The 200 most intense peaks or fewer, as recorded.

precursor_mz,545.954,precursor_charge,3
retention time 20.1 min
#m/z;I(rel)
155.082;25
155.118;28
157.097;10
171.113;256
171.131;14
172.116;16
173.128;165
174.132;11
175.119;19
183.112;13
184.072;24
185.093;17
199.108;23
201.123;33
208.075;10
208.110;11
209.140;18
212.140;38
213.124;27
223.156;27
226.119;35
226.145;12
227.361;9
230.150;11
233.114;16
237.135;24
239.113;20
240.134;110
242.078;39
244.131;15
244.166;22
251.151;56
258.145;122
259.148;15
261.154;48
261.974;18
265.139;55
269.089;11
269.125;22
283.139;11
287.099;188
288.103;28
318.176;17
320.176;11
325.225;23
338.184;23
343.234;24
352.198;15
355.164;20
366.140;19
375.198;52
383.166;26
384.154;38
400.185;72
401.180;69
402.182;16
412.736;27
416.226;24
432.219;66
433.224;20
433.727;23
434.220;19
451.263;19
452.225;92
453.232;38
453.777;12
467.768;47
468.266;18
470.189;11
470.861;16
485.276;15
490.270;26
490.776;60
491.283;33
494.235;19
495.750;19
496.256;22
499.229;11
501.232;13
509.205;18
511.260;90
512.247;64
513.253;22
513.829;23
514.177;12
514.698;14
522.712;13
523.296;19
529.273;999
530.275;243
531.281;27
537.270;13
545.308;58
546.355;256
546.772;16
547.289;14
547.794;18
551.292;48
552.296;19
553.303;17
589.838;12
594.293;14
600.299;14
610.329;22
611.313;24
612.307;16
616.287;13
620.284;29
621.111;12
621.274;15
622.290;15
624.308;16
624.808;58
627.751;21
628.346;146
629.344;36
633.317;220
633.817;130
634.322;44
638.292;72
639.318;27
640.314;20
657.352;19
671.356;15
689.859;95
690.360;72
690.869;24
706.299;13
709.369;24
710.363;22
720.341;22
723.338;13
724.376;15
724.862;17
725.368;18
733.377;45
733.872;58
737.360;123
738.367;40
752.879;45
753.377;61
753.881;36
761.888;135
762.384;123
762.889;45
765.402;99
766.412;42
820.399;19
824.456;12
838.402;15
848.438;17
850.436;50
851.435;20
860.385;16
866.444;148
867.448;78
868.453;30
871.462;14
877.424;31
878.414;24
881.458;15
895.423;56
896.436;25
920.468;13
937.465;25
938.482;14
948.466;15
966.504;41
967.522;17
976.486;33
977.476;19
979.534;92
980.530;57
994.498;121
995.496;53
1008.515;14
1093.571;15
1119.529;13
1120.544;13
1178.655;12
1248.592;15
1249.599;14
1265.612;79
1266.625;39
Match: IGSLD(+57.02)NITHVPGGGNK
Certainty: 0.75
Other possibilities: nothing close
Measured neutral mass: 1634.840 Da
Peak identities:
155.082 → int. PG
171.113 → b2
172.116 → b2 13C
173.128 → int. SL-CO
174.132 → int. SL-CO 13C
183.112 → int. SL-H2O
201.123 → int. SL
209.140 → int. HV-CO
230.150 → a3
237.135 → int. HV
239.113 → int. TH
240.134 → b3-H2O
244.131 → y2-NH3
258.145 → b3
259.148 → b3 13C
261.154 → y2
265.139 → y6 2+
269.125 → int. PGGG
287.099 → int. D(+57.02)N
288.103 → int. D(+57.02)N 13C
318.176 → y3
338.184 → int. THV
352.198 → int. ITH
375.198 → y4
383.166 → int. PGGGN
400.185 → int. LD(+57.02)N
432.219 → y5
433.224 → y5 13C
433.727 → y9 2+
451.263 → int. ITHV
490.270 → y10 2+
495.750 → b9-H2O 2+
496.256 → b9-H2O 2+ 13C
501.232 → int. D(+57.02)NIT
512.247 → y6-NH3
513.253 → y6-NH3 13C
529.273 → y6
530.275 → y6 13C
531.281 → y6 13C2
611.313 → y7-NH3
624.308 → y12-H2O 2+
624.808 → y12-NH3 2+
628.346 → y7
629.344 → y7 13C
633.317 → y12 2+
633.817 → y12 2+ 13C
634.322 → y12 2+ 13C2
639.318 → b6-H2O
689.859 → y13 2+
690.360 → y13 2+ 13C
724.376 → y14-H2O 2+
724.862 → y14-NH3 2+
725.368 → y14-NH3 2+ 13C
733.377 → y14 2+
733.872 → y14 2+ 13C
752.879 → y15-H2O 2+
753.377 → b7-NH3
761.888 → y15 2+
762.384 → y15 2+ 13C
762.889 → y15 2+ 13C2
765.402 → y8
848.438 → y9-H2O
866.444 → y9
867.448 → y9 13C
868.453 → y9 13C2
871.462 → b8
979.534 → y10
980.530 → y10 13C
1008.515 → b9
1093.571 → y11
1248.592 → y12-NH3
1249.599 → y12-NH3 13C
1265.612 → y12
1266.625 → y12 13C

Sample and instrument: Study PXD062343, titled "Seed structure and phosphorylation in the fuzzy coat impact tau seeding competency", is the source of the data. The material is from Homo sapiens. Experimental condition: treatment: GSK3 beta kinase. Protease for the digest: trypsin. The measurements used Orbitrap Exploris 480 as the mass spectrometer and HCD for fragmentation.